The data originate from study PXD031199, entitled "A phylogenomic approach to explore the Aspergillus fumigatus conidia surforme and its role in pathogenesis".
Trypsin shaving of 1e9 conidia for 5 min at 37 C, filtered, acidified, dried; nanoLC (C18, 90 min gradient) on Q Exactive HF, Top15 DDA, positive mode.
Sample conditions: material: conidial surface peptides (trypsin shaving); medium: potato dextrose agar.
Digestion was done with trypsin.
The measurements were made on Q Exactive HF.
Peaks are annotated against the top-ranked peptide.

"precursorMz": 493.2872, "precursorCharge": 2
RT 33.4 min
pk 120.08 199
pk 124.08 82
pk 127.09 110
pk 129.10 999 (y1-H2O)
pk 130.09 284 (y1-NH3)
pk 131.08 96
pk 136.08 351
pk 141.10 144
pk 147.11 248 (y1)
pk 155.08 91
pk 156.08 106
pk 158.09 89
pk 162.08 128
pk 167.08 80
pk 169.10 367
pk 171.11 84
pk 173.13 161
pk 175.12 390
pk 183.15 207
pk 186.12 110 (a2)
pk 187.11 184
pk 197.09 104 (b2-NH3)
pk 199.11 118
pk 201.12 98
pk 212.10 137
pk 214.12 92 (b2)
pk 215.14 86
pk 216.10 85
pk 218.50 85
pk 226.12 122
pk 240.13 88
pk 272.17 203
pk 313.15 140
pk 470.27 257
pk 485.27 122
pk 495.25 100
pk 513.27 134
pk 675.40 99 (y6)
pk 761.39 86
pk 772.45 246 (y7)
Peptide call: VNPNTSLIK
ID confidence: 65%
Precursor neutral mass: 984.560 Da